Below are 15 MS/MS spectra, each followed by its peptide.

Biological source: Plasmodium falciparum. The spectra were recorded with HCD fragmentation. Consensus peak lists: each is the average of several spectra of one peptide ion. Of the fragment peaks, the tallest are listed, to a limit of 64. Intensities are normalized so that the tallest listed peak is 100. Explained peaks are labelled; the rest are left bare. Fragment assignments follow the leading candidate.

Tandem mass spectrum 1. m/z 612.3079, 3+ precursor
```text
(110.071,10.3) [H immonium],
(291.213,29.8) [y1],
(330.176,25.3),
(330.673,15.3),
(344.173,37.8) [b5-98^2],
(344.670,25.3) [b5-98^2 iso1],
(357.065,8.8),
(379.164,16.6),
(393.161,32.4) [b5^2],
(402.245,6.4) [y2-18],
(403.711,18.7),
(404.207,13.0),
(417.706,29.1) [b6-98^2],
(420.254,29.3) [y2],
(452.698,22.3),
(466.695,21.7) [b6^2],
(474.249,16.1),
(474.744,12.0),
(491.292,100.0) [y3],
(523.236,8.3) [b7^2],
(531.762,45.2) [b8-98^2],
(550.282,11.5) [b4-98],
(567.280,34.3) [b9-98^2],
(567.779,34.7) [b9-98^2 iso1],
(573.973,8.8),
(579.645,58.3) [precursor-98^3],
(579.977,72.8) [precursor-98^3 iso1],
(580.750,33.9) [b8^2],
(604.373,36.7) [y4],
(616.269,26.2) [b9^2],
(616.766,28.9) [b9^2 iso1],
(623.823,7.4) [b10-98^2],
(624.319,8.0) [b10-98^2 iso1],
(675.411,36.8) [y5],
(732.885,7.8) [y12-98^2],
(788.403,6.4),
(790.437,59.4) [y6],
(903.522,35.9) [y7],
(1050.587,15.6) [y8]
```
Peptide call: [iTRAQ4plex]-QHS[Phospho]AHFLDAIAEK[iTRAQ4plex]
Confidence in the match: 0.90
Lower-ranked matches: [iTRAQ4plex]-HQS[Phospho]AHFLDAIAEK[iTRAQ4plex], 0.05
The order of two neighbouring residues is in doubt.
Matched intensity: 84%
From protein: High molecular weight rhoptry protein 3 (RhopH3, Q8I395)

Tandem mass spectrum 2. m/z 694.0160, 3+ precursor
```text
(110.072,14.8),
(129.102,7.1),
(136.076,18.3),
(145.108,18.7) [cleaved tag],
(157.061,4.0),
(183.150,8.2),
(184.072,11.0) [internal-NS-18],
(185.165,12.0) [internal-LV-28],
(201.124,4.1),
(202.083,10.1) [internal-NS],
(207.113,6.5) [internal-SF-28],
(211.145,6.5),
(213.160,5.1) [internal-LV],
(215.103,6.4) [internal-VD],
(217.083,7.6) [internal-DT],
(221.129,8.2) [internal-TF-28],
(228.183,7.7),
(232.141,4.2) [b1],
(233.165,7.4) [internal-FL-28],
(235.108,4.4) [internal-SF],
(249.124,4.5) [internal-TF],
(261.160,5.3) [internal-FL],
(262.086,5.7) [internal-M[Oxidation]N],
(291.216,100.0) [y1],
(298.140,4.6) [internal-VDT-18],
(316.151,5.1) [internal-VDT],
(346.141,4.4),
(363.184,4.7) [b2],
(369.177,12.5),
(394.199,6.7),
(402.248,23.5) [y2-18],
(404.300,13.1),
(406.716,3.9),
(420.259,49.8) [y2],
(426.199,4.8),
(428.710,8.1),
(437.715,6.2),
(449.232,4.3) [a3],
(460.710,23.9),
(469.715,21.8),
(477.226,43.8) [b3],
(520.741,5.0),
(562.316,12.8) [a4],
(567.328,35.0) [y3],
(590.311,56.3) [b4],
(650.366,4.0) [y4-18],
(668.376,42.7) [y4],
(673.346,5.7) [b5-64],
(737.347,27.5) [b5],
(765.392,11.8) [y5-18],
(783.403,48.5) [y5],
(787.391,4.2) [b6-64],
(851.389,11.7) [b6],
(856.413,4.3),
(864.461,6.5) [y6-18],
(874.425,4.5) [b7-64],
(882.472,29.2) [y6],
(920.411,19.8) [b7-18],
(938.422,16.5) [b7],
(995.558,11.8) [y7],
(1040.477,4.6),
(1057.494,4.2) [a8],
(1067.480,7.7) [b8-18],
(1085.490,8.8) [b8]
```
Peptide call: [iTRAQ4plex]-SMNIM[Oxidation]NSFLVDTFEK[iTRAQ4plex]
Confidence in the match: 0.99
Matched intensity: 79%

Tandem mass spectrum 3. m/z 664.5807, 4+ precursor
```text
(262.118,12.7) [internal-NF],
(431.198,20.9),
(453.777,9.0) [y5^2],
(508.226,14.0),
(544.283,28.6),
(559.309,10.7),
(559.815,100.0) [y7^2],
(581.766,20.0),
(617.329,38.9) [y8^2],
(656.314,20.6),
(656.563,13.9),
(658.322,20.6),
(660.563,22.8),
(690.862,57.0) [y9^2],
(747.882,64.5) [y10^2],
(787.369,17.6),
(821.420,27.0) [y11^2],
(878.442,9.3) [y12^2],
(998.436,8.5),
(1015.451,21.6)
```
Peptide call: [iTRAQ4plex]-NGNINENNFNFDPDDDLK[iTRAQ4plex]K[iTRAQ4plex]
Confidence in the match: 0.90
Matched intensity: 59%

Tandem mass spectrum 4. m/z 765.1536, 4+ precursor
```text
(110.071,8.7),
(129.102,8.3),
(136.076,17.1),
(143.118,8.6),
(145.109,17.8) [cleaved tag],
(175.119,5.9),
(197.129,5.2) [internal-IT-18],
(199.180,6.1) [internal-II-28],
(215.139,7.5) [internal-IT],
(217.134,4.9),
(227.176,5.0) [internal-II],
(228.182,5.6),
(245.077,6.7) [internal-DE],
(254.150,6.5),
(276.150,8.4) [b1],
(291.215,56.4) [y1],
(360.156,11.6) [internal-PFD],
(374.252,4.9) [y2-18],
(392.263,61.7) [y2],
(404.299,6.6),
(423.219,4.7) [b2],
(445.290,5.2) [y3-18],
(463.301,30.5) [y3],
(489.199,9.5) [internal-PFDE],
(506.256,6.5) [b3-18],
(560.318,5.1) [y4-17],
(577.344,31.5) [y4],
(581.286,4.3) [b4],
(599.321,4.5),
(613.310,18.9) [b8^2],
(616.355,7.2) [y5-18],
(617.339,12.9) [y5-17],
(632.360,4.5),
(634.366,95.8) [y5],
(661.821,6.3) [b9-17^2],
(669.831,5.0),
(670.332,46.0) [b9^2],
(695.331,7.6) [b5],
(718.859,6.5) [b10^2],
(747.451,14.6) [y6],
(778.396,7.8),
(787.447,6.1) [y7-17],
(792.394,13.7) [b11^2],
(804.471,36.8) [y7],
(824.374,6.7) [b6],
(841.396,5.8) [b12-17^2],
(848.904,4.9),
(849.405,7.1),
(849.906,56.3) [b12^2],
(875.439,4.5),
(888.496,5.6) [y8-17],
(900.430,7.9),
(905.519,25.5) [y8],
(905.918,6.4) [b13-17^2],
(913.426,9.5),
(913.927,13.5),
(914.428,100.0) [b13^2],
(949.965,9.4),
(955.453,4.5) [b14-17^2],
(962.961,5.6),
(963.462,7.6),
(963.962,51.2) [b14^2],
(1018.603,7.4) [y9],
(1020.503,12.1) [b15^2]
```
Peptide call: [iTRAQ4plex]-MFTGNEEK[iTRAQ4plex]NPFDEVIITGLGNATK[iTRAQ4plex]
Confidence in the match: 0.99
Matched intensity: 84%
From protein: Endonuclease ALBA3 (ALBA3, Q8IJX8)

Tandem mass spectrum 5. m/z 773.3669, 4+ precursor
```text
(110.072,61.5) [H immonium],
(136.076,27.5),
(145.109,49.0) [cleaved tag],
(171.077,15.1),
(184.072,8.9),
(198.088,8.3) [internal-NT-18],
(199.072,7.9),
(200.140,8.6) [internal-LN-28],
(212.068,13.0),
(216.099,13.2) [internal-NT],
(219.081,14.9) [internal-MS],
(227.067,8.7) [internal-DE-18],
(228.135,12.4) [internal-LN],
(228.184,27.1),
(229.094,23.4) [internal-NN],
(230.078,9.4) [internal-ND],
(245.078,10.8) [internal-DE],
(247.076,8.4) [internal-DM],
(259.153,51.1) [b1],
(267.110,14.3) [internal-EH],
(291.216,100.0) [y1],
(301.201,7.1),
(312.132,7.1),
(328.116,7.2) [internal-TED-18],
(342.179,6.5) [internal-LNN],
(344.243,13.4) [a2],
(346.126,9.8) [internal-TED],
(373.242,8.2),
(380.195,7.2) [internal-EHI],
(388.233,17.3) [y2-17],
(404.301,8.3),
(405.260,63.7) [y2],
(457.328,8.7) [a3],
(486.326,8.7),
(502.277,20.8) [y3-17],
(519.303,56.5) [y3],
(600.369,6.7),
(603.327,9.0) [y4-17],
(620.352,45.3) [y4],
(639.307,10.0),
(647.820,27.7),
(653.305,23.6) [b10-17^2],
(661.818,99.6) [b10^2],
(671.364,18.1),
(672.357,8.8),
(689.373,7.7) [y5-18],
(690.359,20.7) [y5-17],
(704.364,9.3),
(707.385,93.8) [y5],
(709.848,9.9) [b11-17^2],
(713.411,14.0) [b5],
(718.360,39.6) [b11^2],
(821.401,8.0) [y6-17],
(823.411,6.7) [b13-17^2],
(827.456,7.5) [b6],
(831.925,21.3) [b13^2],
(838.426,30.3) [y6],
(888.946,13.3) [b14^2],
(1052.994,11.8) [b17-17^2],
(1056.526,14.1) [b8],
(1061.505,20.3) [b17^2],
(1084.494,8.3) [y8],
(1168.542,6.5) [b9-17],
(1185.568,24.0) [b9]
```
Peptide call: [iTRAQ4plex]-NILNNNNDEHIINNTEDMMSTNNK[iTRAQ4plex]
Confidence in the match: 0.99
Matched intensity: 84%

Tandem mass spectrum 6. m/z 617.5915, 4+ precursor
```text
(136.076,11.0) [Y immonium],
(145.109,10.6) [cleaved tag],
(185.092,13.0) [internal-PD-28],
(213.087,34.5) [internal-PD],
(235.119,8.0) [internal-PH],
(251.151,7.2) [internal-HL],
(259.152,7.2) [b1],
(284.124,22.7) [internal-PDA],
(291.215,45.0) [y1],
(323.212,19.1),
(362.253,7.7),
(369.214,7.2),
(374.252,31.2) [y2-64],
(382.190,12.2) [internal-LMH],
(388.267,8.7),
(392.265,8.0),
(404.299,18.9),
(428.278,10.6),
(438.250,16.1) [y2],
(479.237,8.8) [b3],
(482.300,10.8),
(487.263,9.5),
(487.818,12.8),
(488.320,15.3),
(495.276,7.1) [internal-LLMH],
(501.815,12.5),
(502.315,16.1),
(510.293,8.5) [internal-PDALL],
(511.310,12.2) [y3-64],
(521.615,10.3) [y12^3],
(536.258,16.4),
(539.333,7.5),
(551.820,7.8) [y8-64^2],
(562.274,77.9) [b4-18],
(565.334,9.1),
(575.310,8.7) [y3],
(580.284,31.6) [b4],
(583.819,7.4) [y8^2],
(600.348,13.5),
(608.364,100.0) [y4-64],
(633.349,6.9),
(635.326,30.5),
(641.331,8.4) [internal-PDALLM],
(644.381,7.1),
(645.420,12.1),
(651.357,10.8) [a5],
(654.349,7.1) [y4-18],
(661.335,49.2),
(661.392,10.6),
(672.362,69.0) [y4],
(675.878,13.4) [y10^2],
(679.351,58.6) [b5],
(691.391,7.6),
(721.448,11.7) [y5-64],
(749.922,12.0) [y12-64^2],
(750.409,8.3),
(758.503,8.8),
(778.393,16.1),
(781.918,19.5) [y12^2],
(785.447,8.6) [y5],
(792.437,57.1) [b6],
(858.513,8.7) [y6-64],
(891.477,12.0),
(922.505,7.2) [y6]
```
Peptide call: [iTRAQ4plex]-NYGTVLIPDALLMHLPHM[Oxidation]K[iTRAQ4plex]
Confidence in the match: 0.99
Matched intensity: 68%

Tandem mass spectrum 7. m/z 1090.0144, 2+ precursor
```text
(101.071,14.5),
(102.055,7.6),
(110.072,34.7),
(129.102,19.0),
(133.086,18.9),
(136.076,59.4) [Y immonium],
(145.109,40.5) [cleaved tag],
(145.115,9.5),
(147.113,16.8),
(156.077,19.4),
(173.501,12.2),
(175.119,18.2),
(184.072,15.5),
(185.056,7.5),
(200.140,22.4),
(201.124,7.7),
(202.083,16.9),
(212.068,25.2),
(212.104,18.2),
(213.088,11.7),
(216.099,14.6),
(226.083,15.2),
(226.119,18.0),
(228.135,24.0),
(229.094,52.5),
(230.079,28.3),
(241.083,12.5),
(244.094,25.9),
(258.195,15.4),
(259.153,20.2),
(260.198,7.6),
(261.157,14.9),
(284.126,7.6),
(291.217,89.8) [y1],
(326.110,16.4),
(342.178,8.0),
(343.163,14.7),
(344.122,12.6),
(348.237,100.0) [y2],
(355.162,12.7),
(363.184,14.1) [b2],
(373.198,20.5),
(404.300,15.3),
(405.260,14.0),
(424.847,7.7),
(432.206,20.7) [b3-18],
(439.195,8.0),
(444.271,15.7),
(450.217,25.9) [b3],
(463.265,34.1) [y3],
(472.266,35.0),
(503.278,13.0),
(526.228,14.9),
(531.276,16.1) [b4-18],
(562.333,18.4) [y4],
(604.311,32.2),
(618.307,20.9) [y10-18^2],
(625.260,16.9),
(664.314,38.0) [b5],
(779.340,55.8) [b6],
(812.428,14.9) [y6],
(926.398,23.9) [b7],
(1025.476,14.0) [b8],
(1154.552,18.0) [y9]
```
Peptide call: [iTRAQ4plex]-SMSVDDFVNNNSYVDGK[iTRAQ4plex]
Confidence in the match: 0.99
Matched intensity: 43%

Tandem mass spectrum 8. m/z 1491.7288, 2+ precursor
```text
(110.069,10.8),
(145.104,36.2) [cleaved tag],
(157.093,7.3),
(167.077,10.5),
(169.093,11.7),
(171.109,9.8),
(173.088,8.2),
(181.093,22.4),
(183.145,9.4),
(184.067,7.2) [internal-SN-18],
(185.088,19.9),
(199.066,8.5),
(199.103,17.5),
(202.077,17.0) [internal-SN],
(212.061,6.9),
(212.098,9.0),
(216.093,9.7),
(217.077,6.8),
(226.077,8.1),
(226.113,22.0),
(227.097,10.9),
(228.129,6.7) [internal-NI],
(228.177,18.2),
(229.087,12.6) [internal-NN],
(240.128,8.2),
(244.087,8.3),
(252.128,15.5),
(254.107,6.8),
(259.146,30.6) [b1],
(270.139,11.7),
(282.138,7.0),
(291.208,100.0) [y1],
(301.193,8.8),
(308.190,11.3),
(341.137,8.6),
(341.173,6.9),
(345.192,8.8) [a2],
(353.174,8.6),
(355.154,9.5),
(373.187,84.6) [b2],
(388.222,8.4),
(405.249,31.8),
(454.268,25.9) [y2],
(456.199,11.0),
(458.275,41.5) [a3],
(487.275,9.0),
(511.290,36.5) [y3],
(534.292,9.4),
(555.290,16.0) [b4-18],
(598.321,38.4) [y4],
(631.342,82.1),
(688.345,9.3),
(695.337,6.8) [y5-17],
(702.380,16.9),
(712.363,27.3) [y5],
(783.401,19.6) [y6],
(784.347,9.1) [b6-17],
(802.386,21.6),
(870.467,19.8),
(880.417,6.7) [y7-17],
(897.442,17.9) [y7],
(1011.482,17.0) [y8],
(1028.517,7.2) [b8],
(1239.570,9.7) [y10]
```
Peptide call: [iTRAQ4plex]-NNISNNINSSINSNINNNNANSGYK[iTRAQ4plex]
Confidence in the match: 0.99
Matched intensity: 51%

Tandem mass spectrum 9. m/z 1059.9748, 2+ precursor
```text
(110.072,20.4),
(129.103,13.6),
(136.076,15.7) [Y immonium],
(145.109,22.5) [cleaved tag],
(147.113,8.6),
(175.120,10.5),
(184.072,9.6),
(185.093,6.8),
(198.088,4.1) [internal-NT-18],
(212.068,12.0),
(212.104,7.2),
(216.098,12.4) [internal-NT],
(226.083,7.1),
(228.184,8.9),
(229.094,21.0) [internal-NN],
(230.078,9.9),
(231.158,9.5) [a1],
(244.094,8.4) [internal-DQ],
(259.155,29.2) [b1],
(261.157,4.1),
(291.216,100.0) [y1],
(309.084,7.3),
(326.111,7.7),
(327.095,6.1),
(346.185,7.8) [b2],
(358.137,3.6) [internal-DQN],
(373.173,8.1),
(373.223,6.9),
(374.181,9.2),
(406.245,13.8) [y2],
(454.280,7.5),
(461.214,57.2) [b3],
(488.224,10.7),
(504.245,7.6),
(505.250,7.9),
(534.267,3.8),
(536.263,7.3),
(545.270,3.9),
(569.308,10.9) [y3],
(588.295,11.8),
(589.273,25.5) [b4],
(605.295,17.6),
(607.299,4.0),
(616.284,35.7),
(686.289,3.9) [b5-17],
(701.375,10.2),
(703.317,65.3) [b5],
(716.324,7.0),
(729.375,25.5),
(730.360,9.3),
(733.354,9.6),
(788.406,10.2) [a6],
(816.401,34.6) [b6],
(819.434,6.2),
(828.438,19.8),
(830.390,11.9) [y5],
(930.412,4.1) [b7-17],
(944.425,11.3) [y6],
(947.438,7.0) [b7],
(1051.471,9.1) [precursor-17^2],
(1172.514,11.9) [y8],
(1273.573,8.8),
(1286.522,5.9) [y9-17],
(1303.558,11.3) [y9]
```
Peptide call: [iTRAQ4plex]-NSDQNIMNNNTC[Carbamidomethyl]YDK[iTRAQ4plex]
Confidence in the match: 0.99
Matched intensity: 58%

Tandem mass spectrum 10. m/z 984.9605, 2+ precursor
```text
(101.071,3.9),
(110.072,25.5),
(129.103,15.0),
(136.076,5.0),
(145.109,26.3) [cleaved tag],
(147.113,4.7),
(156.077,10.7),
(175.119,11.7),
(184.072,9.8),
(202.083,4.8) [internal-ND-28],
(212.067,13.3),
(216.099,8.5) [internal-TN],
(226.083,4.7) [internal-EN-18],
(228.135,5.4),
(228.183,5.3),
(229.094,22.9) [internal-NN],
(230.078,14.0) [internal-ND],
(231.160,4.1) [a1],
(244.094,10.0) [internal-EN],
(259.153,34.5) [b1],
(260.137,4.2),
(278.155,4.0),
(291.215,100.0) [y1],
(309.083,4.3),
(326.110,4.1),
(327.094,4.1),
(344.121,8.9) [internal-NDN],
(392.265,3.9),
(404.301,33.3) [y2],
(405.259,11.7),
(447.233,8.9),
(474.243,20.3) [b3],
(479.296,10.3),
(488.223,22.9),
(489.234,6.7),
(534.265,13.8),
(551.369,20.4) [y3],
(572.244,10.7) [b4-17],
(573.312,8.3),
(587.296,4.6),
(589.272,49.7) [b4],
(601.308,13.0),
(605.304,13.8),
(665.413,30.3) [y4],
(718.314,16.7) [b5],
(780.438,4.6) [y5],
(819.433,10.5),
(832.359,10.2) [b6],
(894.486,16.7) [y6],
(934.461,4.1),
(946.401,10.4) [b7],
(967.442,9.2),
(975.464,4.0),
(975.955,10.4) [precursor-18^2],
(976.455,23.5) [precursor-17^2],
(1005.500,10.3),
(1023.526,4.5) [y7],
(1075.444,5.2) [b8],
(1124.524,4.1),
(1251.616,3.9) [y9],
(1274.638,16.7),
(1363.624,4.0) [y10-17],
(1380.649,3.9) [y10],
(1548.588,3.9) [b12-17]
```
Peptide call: [iTRAQ4plex]-NTNDENNENDNFLK[iTRAQ4plex]
Confidence in the match: 0.99
Matched intensity: 63%

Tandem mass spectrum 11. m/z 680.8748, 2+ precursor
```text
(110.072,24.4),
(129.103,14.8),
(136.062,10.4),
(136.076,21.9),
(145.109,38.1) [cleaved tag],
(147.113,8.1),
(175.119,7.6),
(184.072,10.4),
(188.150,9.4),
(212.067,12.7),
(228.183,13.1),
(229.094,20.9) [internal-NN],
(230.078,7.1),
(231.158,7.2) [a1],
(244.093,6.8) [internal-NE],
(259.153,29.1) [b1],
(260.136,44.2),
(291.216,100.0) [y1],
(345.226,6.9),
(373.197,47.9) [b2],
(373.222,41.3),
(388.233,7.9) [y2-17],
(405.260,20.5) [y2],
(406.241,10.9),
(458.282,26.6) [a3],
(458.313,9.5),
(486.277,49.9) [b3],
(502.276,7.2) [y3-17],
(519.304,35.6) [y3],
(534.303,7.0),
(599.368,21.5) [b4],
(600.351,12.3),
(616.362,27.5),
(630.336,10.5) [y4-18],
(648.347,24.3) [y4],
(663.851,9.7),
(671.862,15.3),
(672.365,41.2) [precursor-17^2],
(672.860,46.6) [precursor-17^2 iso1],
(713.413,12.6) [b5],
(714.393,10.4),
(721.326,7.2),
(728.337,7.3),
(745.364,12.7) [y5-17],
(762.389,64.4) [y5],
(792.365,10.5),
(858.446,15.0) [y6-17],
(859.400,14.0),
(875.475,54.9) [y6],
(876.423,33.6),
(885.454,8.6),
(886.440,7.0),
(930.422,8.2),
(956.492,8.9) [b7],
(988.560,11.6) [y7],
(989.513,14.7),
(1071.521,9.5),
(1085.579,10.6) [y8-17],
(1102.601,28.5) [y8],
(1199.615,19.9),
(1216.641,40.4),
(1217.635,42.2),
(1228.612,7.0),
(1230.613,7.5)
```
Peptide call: [iTRAQ4plex]-NNILNENNK[iTRAQ4plex]
Confidence in the match: 0.99
Matched intensity: 57%

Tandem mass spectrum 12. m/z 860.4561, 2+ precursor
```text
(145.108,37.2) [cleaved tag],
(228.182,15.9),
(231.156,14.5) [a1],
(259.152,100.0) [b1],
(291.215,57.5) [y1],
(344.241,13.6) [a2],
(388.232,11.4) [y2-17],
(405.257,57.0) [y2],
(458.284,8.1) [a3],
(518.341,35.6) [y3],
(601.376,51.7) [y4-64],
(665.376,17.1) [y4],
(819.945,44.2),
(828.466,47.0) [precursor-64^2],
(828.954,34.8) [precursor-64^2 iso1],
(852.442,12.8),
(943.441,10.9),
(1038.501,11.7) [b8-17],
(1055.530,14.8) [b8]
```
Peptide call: [iTRAQ4plex]-NINNNNNIM[Oxidation]LNK[iTRAQ4plex]
Confidence in the match: 0.90
Matched intensity: 86%

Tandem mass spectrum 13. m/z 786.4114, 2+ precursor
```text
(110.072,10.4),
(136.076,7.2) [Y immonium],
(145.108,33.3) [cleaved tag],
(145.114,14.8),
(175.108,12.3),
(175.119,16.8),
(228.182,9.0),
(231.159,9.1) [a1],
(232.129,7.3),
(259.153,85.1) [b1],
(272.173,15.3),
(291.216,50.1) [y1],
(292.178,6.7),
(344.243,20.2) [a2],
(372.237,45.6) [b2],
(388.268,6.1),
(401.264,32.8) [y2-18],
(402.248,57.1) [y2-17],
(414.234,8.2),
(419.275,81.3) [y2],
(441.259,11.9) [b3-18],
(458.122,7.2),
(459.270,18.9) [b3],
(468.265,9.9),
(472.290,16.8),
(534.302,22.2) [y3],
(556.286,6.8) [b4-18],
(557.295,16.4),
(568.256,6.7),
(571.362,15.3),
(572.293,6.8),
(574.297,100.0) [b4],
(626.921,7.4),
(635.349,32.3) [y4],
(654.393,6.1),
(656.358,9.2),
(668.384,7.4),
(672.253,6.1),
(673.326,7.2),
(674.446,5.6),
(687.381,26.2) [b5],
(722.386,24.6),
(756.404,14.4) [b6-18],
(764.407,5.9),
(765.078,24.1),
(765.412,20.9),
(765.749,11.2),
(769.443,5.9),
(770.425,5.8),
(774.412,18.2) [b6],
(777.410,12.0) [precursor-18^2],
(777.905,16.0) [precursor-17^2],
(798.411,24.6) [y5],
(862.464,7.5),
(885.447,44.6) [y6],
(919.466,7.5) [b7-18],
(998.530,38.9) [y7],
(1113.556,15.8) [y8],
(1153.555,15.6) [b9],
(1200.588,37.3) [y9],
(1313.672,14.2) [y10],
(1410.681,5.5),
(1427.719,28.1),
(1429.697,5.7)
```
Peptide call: [iTRAQ4plex]-NISDLSYTDQK[iTRAQ4plex]
Confidence in the match: 0.99
Matched intensity: 70%

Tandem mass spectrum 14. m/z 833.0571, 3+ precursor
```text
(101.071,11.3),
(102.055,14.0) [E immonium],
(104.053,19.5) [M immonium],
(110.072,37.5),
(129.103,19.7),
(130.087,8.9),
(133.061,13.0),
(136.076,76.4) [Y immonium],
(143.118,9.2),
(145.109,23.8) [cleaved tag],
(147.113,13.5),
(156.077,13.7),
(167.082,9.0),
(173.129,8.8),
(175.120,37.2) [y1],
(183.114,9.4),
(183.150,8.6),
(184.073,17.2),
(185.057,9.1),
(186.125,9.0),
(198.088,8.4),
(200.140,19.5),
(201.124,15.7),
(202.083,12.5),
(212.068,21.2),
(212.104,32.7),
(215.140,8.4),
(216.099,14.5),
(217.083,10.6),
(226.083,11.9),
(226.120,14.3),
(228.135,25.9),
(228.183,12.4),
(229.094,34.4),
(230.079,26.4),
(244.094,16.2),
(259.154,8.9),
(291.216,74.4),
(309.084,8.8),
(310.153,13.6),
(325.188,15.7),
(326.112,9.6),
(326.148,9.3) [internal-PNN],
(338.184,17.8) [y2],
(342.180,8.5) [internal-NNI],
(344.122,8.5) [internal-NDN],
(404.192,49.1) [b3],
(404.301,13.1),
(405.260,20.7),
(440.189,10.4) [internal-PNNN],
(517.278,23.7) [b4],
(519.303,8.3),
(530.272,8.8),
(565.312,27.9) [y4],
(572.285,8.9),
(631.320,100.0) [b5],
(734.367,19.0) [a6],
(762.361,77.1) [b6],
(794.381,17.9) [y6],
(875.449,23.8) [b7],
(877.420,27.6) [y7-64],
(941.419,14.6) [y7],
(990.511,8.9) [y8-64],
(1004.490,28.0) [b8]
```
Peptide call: [iTRAQ4plex]-SGDINMIEPNNNIM[Oxidation]NDNIYR
Confidence in the match: 0.99
Matched intensity: 49%

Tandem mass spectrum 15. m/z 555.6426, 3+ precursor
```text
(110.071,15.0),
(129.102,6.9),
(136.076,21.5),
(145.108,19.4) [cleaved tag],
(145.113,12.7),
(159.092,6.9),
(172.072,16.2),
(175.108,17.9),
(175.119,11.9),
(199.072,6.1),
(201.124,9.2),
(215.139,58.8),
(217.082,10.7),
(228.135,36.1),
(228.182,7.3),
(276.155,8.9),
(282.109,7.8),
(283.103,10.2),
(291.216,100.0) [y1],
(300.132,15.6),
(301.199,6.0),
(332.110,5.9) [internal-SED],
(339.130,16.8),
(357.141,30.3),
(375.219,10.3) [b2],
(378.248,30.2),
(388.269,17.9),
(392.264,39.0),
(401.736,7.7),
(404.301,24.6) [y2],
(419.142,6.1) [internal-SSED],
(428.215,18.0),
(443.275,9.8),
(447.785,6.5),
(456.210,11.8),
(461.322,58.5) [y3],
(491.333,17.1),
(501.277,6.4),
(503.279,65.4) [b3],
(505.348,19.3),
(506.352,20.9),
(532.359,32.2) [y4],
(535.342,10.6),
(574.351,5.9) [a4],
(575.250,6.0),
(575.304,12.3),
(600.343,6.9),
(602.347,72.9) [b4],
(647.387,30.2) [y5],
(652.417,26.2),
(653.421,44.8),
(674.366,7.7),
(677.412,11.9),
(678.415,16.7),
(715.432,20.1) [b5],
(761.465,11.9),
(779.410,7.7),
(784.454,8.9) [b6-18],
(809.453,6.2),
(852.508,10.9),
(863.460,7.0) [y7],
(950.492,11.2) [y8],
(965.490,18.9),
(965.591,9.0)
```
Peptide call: [iTRAQ4plex]-MVQVLSSEDAGLK[iTRAQ4plex]
Confidence in the match: 0.99
Matched intensity: 39%